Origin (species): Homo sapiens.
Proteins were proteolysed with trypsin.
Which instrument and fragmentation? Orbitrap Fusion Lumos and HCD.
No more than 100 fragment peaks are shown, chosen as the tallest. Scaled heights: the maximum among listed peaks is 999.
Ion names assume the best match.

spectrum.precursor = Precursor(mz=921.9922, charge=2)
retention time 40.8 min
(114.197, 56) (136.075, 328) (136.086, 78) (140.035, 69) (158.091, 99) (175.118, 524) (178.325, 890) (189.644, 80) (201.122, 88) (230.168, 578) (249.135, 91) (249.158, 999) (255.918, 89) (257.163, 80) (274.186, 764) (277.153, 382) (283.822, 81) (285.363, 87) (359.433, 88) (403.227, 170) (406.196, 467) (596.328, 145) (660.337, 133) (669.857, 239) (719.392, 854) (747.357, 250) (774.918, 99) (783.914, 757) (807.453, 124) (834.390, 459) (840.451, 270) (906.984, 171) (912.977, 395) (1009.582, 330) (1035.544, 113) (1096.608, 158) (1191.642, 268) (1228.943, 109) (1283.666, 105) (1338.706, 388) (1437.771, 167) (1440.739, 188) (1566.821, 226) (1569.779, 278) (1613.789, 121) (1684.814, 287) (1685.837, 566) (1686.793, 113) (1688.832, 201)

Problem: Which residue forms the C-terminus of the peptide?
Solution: The residue is arginine (R).

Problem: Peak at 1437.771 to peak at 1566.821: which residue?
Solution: The gap comes to 129.050. The residue that fits is glutamate (E), residue mass 129.043.

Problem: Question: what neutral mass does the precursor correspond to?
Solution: First m/z − 1.00728, then × 2: 1841.970 Da.

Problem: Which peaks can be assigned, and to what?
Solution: y1 +R 175.118, y2 +V 274.186, y3 +E 403.227, y6 +SQE 747.357, y7 +S 834.390, y8 +K[+229.1629] 1191.642, y8++ 596.328, y9 +F 1338.706, y9++ 669.857, y10 +V 1437.771, y10++ 719.392, y11 +E 1566.821, y11++ 783.914, y12++ +I 840.451, b2 +YI 277.153, b3 +E 406.196, b6 +VFK[+229.1629] 1009.582, b7 +S 1096.608, b10 +SQE 1440.739, b11 +E 1569.779, y1-NH3 158.091, y2-NH3 257.163, y11-H2O++ 774.918, a2 249.158, precursor-H2O++ 912.977, immonium Y 136.075, whole tag 230.168

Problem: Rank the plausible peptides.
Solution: YIEVFK[+229.1629]SSQEEVR, 99%

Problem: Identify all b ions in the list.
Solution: b2, b3, b6, b7, b10 and b11.

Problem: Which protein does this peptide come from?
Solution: Heterogeneous nuclear ribonucleoprotein F (HNRNPF, P52597), residues 180 to 192.